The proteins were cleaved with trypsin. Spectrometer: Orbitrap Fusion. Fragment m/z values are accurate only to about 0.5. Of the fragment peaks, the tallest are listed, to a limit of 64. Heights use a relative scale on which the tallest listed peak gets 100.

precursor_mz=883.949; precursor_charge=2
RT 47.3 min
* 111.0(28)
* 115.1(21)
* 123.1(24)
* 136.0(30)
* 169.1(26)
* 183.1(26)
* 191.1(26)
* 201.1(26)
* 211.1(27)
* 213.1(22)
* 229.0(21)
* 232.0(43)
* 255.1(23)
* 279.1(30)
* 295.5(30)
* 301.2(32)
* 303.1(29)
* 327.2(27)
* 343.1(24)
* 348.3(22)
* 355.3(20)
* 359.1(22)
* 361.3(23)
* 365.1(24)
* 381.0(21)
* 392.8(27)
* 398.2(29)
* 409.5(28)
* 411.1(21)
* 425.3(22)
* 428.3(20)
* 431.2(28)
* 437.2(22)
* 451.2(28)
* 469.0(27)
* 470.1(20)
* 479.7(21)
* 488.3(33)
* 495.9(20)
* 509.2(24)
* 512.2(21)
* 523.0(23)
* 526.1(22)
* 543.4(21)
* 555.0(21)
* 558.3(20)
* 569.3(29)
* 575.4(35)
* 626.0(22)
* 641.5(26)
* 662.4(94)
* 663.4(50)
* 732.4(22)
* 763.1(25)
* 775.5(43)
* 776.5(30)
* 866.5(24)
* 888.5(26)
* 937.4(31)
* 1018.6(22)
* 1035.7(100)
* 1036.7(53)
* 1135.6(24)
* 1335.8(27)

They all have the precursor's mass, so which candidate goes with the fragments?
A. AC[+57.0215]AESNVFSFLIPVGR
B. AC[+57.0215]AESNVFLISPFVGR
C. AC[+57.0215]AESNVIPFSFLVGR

B. Match counts for b and y ions: 7 for A, 9 for B and 5 for C.

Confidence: 0.99
Peak labels: 575.4 y5, 662.4 y6, 775.5 y7, 888.5 y8, 1035.7 y9, 1335.8 y12, 232.0 b2, 303.1 b3, 732.4 b7, 1018.6 y9-NH3, 663.4 y6 M+1, 1036.7 y9 M+1